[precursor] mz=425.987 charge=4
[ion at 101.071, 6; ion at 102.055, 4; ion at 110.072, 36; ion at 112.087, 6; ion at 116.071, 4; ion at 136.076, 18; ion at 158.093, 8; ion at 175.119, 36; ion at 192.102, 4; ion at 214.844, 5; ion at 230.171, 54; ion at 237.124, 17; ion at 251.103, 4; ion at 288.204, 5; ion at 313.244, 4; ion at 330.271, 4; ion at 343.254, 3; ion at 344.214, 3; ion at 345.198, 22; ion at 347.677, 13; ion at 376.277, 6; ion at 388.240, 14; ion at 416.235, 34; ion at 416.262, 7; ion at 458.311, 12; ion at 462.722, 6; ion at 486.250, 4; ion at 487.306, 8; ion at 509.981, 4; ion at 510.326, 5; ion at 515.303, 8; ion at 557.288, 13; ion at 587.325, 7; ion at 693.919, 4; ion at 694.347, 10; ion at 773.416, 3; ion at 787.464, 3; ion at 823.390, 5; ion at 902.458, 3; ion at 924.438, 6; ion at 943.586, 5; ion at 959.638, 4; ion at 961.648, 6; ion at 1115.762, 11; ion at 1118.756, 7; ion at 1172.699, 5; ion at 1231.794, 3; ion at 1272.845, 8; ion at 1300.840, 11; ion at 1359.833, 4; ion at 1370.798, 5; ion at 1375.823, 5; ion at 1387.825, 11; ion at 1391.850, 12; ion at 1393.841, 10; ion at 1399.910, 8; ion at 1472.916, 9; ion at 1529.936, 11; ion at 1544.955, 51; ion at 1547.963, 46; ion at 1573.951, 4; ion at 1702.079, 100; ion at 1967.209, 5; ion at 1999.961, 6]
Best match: LDYHK[+229.1629]EQAAQLR (80%)
Precursor neutral mass: 1699.919 Da
Marked peaks:
imm(Q): 101.071
imm(E): 102.055
imm(H): 110.072
imm(R-17): 112.087
imm(Y): 136.076
y1-17: 158.093
y1: 175.119
whole tag: 230.171
y2: 288.204
y3: 416.262
y8: 1172.699

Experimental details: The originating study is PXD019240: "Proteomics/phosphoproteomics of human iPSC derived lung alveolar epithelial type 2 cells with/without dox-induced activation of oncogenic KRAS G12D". Derived from Homo sapiens. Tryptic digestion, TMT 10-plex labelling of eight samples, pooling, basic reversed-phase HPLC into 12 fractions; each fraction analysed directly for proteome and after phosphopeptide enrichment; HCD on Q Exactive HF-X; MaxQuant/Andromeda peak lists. Experimental condition: strain: iPSC line with NKX2-1 GFP and SFTPC tdTomato reporters; material: iPSC-derived alveolar epithelial type 2 cells; genotype: doxycycline-inducible KRAS G12D in AAVS1; extract: whole proteome; tmt mix: doxycycline vs vehicle. The enzyme used for digestion was trypsin. Data were collected on Q Exactive HF-X. Peaks come from MaxQuant's processed lists, in which most multiply charged fragments are given as 1+.